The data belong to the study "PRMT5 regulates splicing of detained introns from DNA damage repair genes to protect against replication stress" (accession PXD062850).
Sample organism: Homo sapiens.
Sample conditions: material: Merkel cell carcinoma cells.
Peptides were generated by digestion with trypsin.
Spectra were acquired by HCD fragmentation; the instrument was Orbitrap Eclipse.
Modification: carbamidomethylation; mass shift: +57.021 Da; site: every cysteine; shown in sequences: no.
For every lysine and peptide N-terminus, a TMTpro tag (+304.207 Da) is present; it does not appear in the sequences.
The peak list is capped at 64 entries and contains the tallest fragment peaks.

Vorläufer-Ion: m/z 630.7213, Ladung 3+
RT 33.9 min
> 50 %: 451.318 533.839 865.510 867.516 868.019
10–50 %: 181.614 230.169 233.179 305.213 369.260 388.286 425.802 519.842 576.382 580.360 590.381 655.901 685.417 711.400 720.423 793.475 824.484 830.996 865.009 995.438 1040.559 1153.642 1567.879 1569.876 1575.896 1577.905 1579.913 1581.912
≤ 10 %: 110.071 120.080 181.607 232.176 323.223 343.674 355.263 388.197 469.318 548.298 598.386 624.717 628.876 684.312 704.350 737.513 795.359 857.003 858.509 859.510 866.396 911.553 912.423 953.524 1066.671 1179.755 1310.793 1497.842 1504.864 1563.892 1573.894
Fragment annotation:
- y1 +K, 451.318
- y2 +E, 580.360
- y3 +M, 711.400
- y4 +I, 824.484
- y5 +E, 953.524
- y6 +S, 1040.559
- y7 +L, 1153.642
- b1 +K, 737.513
- b1 2+, 369.260
- b2 2+ +L, 425.802
- b3 2+ +S, 469.318
- b4 +E, 1066.671
- b4 2+, 533.839
- b5 +I, 1179.755
- b5 2+, 590.381
- b6 +M, 1310.793
- b6 2+, 655.901
- b7 2+ +E, 720.423
- precursor-H2O 3+, 624.717
- cleaved tag, 305.213
First choice: KLSEIMEK
Estimated confidence: firm, 99%
Calculated monoisotopic mass: 1889.1478 Da; Mass error: -3.0 ppm; Share of listed intensity explained: 33%; Cleavages seen: 7 of 7; Source protein: Adenylate kinase isoenzyme 1 (AK1, P00568); Protein positions: 56-63; Precursor neutral mass: 1889.142 Da
Likely co-fragmented peptide: DGASCAELVSFK, 3+, precursor 631.34. Ions: b3 548.298, y2 598.386, y3 685.417, b5 795.359, b6 866.396, b7 995.438